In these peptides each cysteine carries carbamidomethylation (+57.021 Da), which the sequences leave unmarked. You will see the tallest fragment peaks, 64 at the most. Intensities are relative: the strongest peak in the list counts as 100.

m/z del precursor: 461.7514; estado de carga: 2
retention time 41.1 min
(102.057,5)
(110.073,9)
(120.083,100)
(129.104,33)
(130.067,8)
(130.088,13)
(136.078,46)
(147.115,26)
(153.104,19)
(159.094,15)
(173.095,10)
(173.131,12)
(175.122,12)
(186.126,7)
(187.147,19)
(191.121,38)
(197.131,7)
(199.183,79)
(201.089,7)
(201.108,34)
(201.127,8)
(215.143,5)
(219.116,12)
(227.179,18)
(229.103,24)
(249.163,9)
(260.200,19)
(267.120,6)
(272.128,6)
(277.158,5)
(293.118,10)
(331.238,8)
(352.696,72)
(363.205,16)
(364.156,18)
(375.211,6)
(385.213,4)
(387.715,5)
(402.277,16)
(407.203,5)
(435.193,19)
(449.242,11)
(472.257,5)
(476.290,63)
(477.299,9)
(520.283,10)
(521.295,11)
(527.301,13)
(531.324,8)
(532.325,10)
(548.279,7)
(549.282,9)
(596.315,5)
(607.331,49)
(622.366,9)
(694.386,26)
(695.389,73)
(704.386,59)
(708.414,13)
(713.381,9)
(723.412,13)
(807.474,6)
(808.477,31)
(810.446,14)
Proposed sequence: FAPMLSTR
Posterior probability: 0.99
Elemental formula: C41H67N11O11S
Calculated monoisotopic mass: 921.4742 Da
Precursor error: +15.2 ppm
Intensity explained: 34%
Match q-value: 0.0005
Protein: adenosine deaminase (add, A0A7Z8D1R0)
Position in protein: 104-111
Protein's organism: Carnobacterium divergens
Order taken from the database: F1-A2, S6-T7
Peak annotations:
120.08  Imm-F
352.70  y6^2+
476.29  y4
704.39  y6
607.33  y5
191.12  a2
363.21  y3
175.12  y1
219.12  b2

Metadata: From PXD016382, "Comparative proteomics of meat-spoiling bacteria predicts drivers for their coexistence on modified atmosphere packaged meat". Recorded for this sample: material: bacterial cells; medium: meat simulation medium; time: exponential growth phase. Digestion enzyme: trypsin. The measurements used Q Exactive HF-X as the mass spectrometer and HCD for fragmentation.